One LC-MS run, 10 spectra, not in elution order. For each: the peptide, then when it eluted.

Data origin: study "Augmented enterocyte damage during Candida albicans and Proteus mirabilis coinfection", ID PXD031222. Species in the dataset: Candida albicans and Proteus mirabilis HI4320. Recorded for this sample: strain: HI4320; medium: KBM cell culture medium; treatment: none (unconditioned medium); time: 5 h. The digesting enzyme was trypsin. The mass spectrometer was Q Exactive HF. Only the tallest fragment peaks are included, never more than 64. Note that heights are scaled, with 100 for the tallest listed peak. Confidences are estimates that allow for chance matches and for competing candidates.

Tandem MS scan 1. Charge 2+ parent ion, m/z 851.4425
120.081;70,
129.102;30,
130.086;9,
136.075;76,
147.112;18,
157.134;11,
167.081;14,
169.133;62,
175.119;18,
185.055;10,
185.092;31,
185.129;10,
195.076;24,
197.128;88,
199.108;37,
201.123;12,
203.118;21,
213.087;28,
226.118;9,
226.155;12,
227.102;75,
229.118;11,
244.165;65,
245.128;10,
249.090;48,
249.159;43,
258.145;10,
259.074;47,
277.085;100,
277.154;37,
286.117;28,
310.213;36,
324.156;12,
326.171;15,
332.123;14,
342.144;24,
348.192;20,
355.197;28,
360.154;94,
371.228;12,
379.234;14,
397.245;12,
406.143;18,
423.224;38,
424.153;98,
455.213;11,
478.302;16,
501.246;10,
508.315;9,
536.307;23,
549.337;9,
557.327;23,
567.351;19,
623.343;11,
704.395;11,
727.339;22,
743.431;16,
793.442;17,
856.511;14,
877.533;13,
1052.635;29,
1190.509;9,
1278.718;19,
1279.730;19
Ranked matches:
1) M(+15.99)EFPEPVISVAIEPK | very high, 99%
Matched peaks: 147.112 y1 | 244.165 y2 | 557.327 y5 | 743.431 y7 | 856.511 y8 | 1052.635 y10 | 1278.718 y12 | 277.085 b2 | 424.153 b3 | 129.102 y1-H2O | 130.086 y1-NH3 | 226.155 y2-H2O | 355.197 y3-H2O | 704.395 y13-H2O(2+) | 213.087 b2-CH4SO | 259.074 b2-H2O | 360.154 b3-CH4SO | 406.143 b3-H2O | 249.090 a2 | 258.145 int(SVA) | 310.213 int(PVI) | 324.156 int(PEP) | 326.171 int(EPV) | 371.228 int(ISVA) | 397.245 int(PVIS) | 423.224 int(PEPV) | 536.307 int(PEPVI) | 567.351 int(PVISVA) | 120.081 imm. F | 1279.730 y12+i
tR = 148.6 min

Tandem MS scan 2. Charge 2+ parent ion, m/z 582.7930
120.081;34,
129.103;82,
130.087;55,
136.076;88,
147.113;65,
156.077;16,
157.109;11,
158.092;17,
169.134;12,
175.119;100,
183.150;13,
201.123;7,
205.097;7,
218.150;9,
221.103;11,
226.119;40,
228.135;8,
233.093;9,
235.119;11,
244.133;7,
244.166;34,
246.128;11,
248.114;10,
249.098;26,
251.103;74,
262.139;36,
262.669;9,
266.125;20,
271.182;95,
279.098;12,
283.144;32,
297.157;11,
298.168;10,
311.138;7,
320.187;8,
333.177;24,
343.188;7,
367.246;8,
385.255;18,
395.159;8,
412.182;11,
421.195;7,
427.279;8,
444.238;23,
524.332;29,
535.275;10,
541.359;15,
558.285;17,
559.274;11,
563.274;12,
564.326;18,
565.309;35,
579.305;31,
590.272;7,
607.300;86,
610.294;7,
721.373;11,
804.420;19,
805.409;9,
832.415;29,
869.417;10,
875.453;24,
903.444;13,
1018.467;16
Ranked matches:
1) RWTYPQADK | very high, 99%
Matched peaks: 147.113 y1 | 262.139 y2 | 333.177 y3 | 558.285 y5 | 343.188 b2 | 444.238 b3 | 607.300 b4 | 832.415 b6 | 903.444 b7 | 1018.467 b8 | 129.103 y1-H2O | 130.087 y1-NH3 | 244.133 y2-H2O | 590.272 b4-NH3 | 579.305 a4 | 804.420 a6 | 875.453 a7 | 297.157 int(PQA) | 412.182 int(PQAD) | 136.076 imm. Y
tR = 24.1 min

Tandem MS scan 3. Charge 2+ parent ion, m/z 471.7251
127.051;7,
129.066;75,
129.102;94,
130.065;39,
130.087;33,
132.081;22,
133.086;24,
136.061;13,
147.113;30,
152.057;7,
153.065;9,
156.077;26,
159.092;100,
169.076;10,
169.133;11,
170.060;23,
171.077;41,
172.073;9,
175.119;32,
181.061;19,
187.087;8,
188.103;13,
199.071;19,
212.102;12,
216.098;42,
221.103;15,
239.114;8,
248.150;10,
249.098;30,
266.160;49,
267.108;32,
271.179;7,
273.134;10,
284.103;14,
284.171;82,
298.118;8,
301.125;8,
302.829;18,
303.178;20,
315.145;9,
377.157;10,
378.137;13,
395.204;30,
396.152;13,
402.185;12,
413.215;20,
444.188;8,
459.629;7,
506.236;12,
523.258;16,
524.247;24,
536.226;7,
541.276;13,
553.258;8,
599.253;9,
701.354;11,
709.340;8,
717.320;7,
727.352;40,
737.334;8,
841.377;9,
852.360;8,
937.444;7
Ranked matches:
1) TNWQEHK | very high, 99%
Matched peaks: 147.113 y1 | 284.171 y2 | 413.215 y3 | 541.276 y4 | 727.352 y5 | 216.098 b2 | 402.185 b3 | 129.102 y1-H2O | 130.087 y1-NH3 | 266.160 y2-H2O | 395.204 y3-H2O | 523.258 y4-H2O | 524.247 y4-NH3 | 709.340 y5-H2O | 199.071 b2-NH3 | 188.103 a2 | 444.188 int(WQE) | 159.092 imm. W
tR = 16.4 min

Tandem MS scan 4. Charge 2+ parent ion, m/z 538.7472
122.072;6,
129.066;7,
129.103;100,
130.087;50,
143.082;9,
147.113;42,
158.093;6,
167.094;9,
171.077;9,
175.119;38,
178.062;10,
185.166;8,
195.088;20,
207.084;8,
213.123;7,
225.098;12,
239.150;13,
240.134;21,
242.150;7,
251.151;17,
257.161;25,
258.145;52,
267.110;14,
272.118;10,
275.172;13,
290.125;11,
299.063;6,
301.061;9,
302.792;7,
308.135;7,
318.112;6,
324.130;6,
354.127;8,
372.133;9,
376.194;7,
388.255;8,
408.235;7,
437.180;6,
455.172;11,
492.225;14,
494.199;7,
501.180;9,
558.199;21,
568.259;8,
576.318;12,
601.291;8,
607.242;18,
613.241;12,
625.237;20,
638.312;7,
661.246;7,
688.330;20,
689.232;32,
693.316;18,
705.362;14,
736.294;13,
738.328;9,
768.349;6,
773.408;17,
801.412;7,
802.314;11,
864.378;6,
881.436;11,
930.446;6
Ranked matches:
1) M(+15.99)SHEGMLQK | very high, 99%
Matched peaks: 147.113 y1 | 275.172 y2 | 388.255 y3 | 576.318 y5 | 705.362 y6 | 372.133 b3 | 501.180 b4 | 558.199 b5 | 689.232 b6 | 802.314 b7 | 129.103 y1-H2O | 130.087 y1-NH3 | 257.161 y2-H2O | 258.145 y2-NH3 | 688.330 y6-NH3 | 171.077 b2-CH4SO | 308.135 b3-CH4SO | 354.127 b3-H2O | 437.180 b4-CH4SO | 494.199 b5-CH4SO | 625.237 b6-CH4SO | 738.328 b7-CH4SO | 207.084 a2 | 661.246 a6 | 318.112 int(EGM) | 324.130 int(HEG) | 455.172 int(HEGM)
tR = 17.8 min

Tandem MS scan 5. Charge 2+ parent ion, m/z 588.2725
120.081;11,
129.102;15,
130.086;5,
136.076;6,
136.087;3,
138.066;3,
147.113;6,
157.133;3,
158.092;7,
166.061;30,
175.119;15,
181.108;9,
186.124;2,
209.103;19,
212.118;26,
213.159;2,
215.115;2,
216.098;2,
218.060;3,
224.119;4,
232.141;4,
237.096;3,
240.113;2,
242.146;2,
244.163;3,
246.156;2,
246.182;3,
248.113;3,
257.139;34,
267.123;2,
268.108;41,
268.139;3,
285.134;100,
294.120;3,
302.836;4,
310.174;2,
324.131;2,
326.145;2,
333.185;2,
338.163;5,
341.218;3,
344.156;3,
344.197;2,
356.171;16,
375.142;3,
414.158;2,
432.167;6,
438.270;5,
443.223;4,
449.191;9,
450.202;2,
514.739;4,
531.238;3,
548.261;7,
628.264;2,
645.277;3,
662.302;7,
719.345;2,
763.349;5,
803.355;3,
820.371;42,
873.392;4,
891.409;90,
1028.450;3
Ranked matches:
1) FHAGTNVGC(+57.02)GR | very high, 99%
Matched peaks: 175.119 y1 | 232.141 y2 | 449.191 y4 | 548.261 y5 | 662.302 y6 | 763.349 y7 | 820.371 y8 | 891.409 y9 | 514.739 y10(2+) | 285.134 b2 | 356.171 b3 | 158.092 y1-NH3 | 215.115 y2-NH3 | 375.142 y3-NH3 | 432.167 y4-NH3 | 531.238 y5-NH3 | 645.277 y6-NH3 | 873.392 y9-H2O | 267.123 b2-H2O | 338.163 b3-H2O | 257.139 a2 | 181.108 int(HA-CO) | 209.103 int(HA) | 216.098 int(TN) | 218.060 int(GC(+57.02)) | 344.156 int(AGTN) | 120.081 imm. F
tR = 19.1 min

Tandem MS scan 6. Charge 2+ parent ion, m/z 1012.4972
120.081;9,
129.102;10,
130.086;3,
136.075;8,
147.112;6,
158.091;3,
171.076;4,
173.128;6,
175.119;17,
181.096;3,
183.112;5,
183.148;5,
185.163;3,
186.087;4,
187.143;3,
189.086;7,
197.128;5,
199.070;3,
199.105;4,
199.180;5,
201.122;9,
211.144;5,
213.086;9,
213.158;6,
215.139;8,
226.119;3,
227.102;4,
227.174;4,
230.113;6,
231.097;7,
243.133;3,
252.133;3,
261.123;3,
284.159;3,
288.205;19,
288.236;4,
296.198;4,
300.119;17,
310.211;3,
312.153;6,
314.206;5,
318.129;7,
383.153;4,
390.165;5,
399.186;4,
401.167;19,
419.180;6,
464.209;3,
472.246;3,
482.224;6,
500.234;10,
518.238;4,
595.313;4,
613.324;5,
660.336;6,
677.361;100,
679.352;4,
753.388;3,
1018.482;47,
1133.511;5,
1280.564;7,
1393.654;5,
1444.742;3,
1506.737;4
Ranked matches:
1) TSETVLLFDPEDPYEIR | very high, 99%
Matched peaks: 175.119 y1 | 288.205 y2 | 677.361 y5 | 1018.482 y8 | 1133.511 y9 | 1280.564 y10 | 1393.654 y11 | 1506.737 y12 | 189.086 b2 | 318.129 b3 | 419.180 b4 | 518.238 b5 | 158.091 y1-NH3 | 660.336 y5-NH3 | 171.076 b2-H2O | 300.119 b3-H2O | 401.167 b4-H2O | 500.234 b5-H2O | 613.324 b6-H2O | 173.128 int(TV-CO) | 183.112 int(TV-H2O) | 185.163 int(VL-CO) | 199.105 int(PE-CO) | 199.180 int(LL-CO) | 201.122 int(TV) | 213.086 int(DP) | 213.158 int(VL) | 215.139 int(EI-CO) | 227.102 int(PE) | 227.174 int(LL) | 231.097 int(ET) | 243.133 int(EI) | 261.123 int(PY) | 296.198 int(TVL-H2O) | 314.206 int(TVL) | 390.165 int(PYE) | 120.081 imm. F | 136.075 imm. Y
tR = 154.3 min

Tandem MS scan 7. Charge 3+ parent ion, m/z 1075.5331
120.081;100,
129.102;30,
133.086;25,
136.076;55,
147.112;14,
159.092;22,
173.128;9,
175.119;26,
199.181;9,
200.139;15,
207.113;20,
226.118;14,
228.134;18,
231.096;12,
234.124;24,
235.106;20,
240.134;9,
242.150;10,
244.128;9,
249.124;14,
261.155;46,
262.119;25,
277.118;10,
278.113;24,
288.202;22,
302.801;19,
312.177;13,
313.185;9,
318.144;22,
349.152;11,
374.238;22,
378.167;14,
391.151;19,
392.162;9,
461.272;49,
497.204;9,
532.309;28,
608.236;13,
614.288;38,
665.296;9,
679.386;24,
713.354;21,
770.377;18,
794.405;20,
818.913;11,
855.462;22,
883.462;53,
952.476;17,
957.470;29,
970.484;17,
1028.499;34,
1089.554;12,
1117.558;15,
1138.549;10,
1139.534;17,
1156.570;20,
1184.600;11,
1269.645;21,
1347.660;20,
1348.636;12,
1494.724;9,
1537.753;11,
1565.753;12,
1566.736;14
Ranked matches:
1) LNRDDVGISFTEFAYNLLQAYDFASLNK | very high, 99%
Matched peaks: 147.112 y1 | 261.155 y2 | 374.238 y3 | 461.272 y4 | 532.309 y5 | 679.386 y6 | 794.405 y7 | 957.470 y8 | 1028.499 y9 | 1156.570 y10 | 1269.645 y11 | 228.134 b2 | 614.288 b5 | 713.354 b6 | 770.377 b7 | 883.462 b8 | 970.484 b9 | 1117.558 b10 | 1347.660 b12 | 1494.724 b13 | 1565.753 b14 | 129.102 y1-H2O | 244.128 y2-NH3 | 1138.549 y10-H2O | 1139.534 y10-NH3 | 952.476 b9-H2O | 200.139 a2 | 855.462 a8 | 1537.753 a14 | 207.113 int(SF-CO) | 231.096 int(TE) | 235.106 int(SF) | 242.150 int(LQ) | 249.124 int(FT) | 277.118 int(EF) | 278.113 int(YN) | 313.185 int(LQA) | 349.152 int(AYN) | 378.167 int(FTE) | 497.204 int(AYDF) | 120.081 imm. F | 136.076 imm. Y
tR = 188.4 min

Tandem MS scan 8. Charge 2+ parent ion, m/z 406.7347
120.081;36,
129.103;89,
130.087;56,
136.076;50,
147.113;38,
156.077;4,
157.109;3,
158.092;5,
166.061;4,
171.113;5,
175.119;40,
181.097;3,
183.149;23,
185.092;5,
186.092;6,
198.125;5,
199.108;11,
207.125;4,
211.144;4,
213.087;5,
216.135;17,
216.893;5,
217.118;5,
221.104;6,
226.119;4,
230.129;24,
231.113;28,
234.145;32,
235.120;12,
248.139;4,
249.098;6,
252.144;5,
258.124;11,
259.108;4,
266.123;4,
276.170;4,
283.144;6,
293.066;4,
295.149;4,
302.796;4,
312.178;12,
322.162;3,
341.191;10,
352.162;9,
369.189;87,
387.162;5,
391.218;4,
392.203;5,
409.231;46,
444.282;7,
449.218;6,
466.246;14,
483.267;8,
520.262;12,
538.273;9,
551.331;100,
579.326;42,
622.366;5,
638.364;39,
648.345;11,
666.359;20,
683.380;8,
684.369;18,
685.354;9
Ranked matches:
1) (-17.03)-QTRPISK | high, 95%
Matched peaks: 147.113 y1 | 234.145 y2 | 444.282 y4 | 213.087 b2 | 369.189 b3 | 466.246 b4 | 579.326 b5 | 666.359 b6 | 129.103 y1-H2O | 130.087 y1-NH3 | 216.135 y2-H2O | 217.118 y2-NH3 | 352.162 b3-NH3 | 449.218 b4-NH3 | 648.345 b6-H2O | 185.092 a2 | 341.191 a3 | 551.331 a5 | 638.364 a6
tR = 17.1 min

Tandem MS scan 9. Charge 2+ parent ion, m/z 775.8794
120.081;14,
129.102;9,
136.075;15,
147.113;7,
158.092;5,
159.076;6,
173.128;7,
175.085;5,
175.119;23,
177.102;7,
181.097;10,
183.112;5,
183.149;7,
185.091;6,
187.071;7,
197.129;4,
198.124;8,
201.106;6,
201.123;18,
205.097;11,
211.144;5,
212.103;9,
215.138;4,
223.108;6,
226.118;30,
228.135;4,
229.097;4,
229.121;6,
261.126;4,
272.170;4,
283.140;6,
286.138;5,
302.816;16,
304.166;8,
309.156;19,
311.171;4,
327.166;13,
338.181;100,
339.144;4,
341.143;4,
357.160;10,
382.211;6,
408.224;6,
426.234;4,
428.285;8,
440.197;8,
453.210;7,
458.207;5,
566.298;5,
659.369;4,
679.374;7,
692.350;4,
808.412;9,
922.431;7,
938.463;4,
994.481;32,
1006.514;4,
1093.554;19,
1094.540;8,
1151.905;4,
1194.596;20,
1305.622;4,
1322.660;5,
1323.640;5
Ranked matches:
1) MPQTVGEELLDYR | very high, 99%
Matched peaks: 175.119 y1 | 338.181 y2 | 453.210 y3 | 566.298 y4 | 679.374 y5 | 808.412 y6 | 994.481 y8 | 1093.554 y9 | 1194.596 y10 | 1322.660 y11 | 229.097 b2 | 357.160 b3 | 458.207 b4 | 158.092 y1-NH3 | 1305.622 y11-NH3 | 339.144 b3-H2O | 440.197 b4-H2O | 201.106 a2 | 159.076 int(GE-CO) | 173.128 int(TV-CO) | 183.112 int(TV-H2O) | 187.071 int(GE) | 198.124 int(PQ-CO) | 201.123 int(TV) | 226.118 int(PQ) | 286.138 int(VGE) | 309.156 int(PQT-H2O) | 327.166 int(PQT) | 426.234 int(PQTV) | 136.075 imm. Y
tR = 112.4 min

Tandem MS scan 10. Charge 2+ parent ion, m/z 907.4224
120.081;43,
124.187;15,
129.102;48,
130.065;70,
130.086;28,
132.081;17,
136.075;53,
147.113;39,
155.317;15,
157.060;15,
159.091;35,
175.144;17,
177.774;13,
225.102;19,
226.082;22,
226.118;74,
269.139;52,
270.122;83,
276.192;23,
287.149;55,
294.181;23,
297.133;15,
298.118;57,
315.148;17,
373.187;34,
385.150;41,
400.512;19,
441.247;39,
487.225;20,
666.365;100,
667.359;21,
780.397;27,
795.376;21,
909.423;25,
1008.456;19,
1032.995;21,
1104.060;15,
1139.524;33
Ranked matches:
1) QWSSSVTEENPQFFK | very high, 99%
Matched peaks: 147.113 y1 | 294.181 y2 | 441.247 y3 | 666.365 y5 | 780.397 y6 | 1139.524 y9 | 315.148 b2 | 129.102 y1-H2O | 130.086 y1-NH3 | 297.133 b2-H2O | 298.118 b2-NH3 | 385.150 b3-NH3 | 287.149 a2 | 226.118 int(PQ) | 373.187 int(PQF) | 120.081 imm. F | 159.091 imm. W
tR = 97.3 min